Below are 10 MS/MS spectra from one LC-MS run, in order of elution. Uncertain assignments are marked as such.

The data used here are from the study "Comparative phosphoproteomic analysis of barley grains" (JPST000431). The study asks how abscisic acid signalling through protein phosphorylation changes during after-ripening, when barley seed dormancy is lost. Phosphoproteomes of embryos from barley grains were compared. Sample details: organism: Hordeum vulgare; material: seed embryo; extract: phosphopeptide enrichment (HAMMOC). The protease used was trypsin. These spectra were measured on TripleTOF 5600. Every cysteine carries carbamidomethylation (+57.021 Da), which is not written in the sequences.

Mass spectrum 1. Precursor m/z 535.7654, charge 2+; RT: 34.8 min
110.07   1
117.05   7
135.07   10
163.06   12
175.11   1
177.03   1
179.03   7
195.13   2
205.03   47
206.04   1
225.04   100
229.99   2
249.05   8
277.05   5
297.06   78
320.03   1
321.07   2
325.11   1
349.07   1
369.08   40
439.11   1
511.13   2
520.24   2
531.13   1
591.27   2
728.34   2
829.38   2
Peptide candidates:
1. AAVTHATEDR	highly likely
Explained peaks: 520.24 -> y4, 591.27 -> y5 +A, 728.34 -> y6 +H, 829.38 -> y7 +T, 110.07 -> H immonium

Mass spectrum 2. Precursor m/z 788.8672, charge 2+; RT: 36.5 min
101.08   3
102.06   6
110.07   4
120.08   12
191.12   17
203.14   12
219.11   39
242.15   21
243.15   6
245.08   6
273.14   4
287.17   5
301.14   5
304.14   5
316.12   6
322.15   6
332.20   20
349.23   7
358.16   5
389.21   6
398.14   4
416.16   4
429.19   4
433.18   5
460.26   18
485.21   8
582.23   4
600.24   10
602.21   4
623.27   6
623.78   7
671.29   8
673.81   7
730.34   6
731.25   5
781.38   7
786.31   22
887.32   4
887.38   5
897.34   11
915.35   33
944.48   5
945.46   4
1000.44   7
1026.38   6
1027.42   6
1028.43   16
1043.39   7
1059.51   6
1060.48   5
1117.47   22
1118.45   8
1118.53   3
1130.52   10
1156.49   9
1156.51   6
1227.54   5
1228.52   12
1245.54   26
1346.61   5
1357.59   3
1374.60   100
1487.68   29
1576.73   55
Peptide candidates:
1. AFLQPSHYDADEIA	almost certain
Explained peaks: 203.14 -> y2 +IA, 1117.47 -> y10, 623.27 -> y11^2 +Q, 219.11 -> b2 +AF, 332.20 -> b3 +L, 460.26 -> b4 +Q, 781.38 -> b7 +PSH, 1059.51 -> b9 +YD, 1130.52 -> b10 +A, 1245.54 -> b11 +D, 1374.60 -> b12 +E, 1487.68 -> b13 +I, 1227.54 -> b11-H2O, 1228.52 -> b11-NH3, 1357.59 -> b12-NH3, 191.12 -> a2, 1346.61 -> a12, 1576.73 -> precursor, 242.15 -> internal LQ, 245.08 -> internal DE, 304.14 -> internal PSH-H2O, 322.15 -> internal PSH, 358.16 -> internal DEI, 485.21 -> internal PSHY, 102.06 -> E immonium, 110.07 -> H immonium, 120.08 -> F immonium

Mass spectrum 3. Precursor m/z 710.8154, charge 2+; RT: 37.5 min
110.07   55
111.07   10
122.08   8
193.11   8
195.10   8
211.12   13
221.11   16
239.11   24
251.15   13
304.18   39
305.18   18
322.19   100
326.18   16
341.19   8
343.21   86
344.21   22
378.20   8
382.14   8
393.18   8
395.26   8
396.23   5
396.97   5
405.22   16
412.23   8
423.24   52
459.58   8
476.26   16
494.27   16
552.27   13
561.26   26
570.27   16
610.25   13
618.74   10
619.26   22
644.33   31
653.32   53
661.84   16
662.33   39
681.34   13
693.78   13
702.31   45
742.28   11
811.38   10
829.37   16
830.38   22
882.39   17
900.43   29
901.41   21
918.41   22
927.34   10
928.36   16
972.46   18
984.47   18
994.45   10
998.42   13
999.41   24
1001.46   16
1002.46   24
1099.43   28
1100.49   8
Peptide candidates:
1. ALHTAGEGSSS[+79.9663]PAR	about even
Explained peaks: 343.21 -> y3 +PAR, 927.34 -> y9, 1099.43 -> y11 +TA, 618.74 -> y12^2 +H, 322.19 -> b3 +ALH, 423.24 -> b4 +T, 494.27 -> b5 +A, 326.18 -> y3-NH3, 412.23 -> y4-H3PO4, 829.37 -> y9-H3PO4, 900.43 -> y10-H3PO4, 1001.46 -> y11-H3PO4, 610.25 -> y12-NH3^2, 304.18 -> b3-H2O, 405.22 -> b4-H2O, 476.26 -> b5-H2O, 662.33 -> b7-H2O, 702.31 -> precursor-NH3^2, 221.11 -> internal HT-H2O, 239.11 -> internal HT, 110.07 -> H immonium

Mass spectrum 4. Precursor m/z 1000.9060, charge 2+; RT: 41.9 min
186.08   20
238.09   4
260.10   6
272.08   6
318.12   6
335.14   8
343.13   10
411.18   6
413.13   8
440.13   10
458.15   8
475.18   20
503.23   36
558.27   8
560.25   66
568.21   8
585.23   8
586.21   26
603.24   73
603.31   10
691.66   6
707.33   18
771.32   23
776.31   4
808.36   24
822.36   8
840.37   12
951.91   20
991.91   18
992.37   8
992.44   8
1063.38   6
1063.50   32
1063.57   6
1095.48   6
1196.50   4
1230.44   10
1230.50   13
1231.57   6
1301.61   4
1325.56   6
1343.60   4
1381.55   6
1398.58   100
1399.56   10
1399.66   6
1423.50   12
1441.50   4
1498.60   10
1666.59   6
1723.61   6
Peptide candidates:
1. DSSANQPAS[+79.9663]PGTTFGPAGQM	highly likely
Explained peaks: 335.14 -> y3 +GQM, 503.23 -> y5 +PA, 560.25 -> y6 +G, 808.36 -> y8 +TF, 1063.50 -> y11 +PGT, 1230.50 -> y12 +S[+79.9663], 1398.58 -> y14 +PA, 475.18 -> b5, 603.24 -> b6 +Q, 771.32 -> b8 +PA, 1498.60 -> b15, 318.12 -> y3-NH3, 1381.55 -> y14-NH3, 343.13 -> b4-H2O, 458.15 -> b5-NH3, 585.23 -> b6-H2O, 586.21 -> b6-NH3, 1095.48 -> b12-H3PO4, 1196.50 -> b13-H3PO4, 1343.60 -> b14-H3PO4, 951.91 -> precursor-H3PO4^2, 991.91 -> precursor-H2O^2

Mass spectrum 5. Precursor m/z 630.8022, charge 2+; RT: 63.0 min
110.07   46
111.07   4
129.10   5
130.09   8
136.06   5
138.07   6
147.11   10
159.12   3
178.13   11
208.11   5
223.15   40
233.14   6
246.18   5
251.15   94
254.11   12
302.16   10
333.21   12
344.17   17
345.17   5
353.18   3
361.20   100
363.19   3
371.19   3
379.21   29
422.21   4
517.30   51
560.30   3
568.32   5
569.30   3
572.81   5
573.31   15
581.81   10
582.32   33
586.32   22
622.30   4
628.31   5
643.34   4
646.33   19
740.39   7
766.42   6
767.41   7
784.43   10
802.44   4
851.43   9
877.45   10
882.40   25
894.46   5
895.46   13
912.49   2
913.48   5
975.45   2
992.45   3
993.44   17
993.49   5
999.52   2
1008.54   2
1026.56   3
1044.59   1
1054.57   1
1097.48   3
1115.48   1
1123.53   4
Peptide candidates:
1. HLQPTS[+79.9663]PSSVK	almost certain
Explained peaks: 147.11 -> y1 +K, 246.18 -> y2 +V, 333.21 -> y3 +S, 517.30 -> y5 +PS, 882.40 -> y8 +PTS[+79.9663], 1123.53 -> y10 +LQ, 251.15 -> b2 +HL, 379.21 -> b3 +Q, 129.10 -> y1-H2O, 130.09 -> y1-NH3, 586.32 -> y6-H3PO4, 784.43 -> y8-H3PO4, 912.49 -> y9-H3PO4, 992.45 -> y9-H2O, 993.44 -> y9-NH3, 233.14 -> b2-H2O, 361.20 -> b3-H2O, 646.33 -> b6-H3PO4, 1097.48 -> b10-NH3, 223.15 -> a2, 581.81 -> precursor-H3PO4^2, 371.19 -> internal PSSV, 110.07 -> H immonium, 111.07 -> H immonium iso1

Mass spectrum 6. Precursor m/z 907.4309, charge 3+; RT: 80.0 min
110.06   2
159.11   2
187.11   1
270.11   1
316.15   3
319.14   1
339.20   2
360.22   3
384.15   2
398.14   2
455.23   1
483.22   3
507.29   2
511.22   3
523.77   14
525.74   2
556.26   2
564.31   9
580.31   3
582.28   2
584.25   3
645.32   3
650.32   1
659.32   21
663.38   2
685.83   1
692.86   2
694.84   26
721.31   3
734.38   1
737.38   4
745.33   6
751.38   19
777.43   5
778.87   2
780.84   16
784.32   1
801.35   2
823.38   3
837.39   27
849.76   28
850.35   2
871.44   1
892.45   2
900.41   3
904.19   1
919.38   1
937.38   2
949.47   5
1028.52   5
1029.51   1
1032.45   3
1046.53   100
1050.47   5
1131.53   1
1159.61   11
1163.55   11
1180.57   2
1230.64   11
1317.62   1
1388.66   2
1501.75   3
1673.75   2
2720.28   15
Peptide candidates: no confident match

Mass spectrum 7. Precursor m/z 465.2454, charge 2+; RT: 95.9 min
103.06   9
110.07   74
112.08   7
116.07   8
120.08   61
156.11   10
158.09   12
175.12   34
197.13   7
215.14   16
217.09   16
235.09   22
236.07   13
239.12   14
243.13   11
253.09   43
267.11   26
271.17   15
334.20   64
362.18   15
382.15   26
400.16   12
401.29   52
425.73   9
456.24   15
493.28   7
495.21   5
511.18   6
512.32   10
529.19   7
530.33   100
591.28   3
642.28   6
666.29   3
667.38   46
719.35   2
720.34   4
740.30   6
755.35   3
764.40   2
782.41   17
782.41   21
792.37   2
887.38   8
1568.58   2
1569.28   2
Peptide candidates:
1. FDHELIR	almost certain
Explained peaks: 175.12 -> y1 +R, 401.29 -> y3 +LI, 530.33 -> y4 +E, 667.38 -> y5 +H, 334.20 -> y5^2, 782.41 -> y6 +D, 400.16 -> b3 +FDH, 642.28 -> b5 +EL, 158.09 -> y1-NH3, 271.17 -> y2-NH3, 512.32 -> y4-H2O, 764.40 -> y6-H2O, 382.15 -> b3-H2O, 456.24 -> precursor-H2O^2, 215.14 -> internal EL-CO, 243.13 -> internal EL, 253.09 -> internal DH, 267.11 -> internal HE, 110.07 -> H immonium, 112.08 -> R-NH3 immonium, 120.08 -> F immonium

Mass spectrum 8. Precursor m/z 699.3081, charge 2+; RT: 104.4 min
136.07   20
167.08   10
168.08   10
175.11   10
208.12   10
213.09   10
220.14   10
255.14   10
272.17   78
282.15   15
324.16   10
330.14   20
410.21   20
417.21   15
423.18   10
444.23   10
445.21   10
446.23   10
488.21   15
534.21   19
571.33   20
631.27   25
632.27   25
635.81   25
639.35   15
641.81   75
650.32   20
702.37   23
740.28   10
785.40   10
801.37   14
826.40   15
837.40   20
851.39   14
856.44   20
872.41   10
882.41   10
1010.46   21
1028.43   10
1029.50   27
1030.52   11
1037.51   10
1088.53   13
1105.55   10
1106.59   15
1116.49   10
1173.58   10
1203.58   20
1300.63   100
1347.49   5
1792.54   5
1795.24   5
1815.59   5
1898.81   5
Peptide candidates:
1. PPSYADVAASS[+79.9663]PR	highly likely
Explained peaks: 272.17 -> y2 +PR, 1116.49 -> y10, 282.15 -> b3 +PPS, 445.21 -> b4 +Y, 631.27 -> b6 +AD, 801.37 -> b8 +VA, 872.41 -> b9 +A, 650.32 -> precursor-H3PO4^2

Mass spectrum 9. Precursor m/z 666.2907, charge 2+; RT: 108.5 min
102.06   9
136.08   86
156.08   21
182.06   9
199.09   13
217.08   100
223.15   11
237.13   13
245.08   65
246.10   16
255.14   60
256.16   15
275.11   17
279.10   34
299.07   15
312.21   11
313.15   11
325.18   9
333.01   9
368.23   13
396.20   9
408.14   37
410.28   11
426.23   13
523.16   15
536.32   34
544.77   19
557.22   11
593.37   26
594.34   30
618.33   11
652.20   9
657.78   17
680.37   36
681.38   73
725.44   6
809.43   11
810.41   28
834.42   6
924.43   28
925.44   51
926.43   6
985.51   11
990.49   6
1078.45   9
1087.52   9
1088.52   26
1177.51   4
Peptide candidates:
1. DEYDESGPAIVH	almost certain
Explained peaks: 156.08 -> y1 +H, 255.14 -> y2 +V, 368.23 -> y3 +I, 536.32 -> y5 +PA, 680.37 -> y7 +SG, 809.43 -> y8 +E, 924.43 -> y9 +D, 1087.52 -> y10 +Y, 245.08 -> b2 +DE, 408.14 -> b3 +Y, 523.16 -> b4 +D, 652.20 -> b5 +E, 237.13 -> y2-H2O, 217.08 -> a2, 657.78 -> precursor-NH3^2, 279.10 -> internal YD, 313.15 -> internal SGPA, 102.06 -> E immonium, 136.08 -> Y immonium

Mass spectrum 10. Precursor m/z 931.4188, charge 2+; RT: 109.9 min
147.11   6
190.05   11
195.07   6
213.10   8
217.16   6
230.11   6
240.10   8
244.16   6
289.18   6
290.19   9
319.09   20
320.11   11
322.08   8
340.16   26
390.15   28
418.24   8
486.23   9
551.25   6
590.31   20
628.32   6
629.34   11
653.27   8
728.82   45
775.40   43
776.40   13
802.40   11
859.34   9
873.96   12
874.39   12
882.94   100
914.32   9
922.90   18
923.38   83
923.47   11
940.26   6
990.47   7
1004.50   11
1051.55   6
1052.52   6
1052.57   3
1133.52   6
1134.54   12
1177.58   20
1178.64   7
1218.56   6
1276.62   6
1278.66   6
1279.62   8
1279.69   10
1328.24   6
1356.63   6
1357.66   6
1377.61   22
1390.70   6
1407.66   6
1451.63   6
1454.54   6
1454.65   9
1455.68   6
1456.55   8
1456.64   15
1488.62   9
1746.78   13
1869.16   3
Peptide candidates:
1. GTAQQTGS[+79.9663]YIGQTAEAAK	highly likely
Explained peaks: 147.11 -> y1 +K, 418.24 -> y4 +EAA, 590.31 -> y6 +TA, 775.40 -> y8 +GQ, 1051.55 -> y10 +YI, 1218.56 -> y11 +S[+79.9663], 230.11 -> b3 +GTA, 486.23 -> b5 +QQ, 1177.58 -> y12-H3PO4, 340.16 -> b4-H2O, 922.90 -> precursor-NH3^2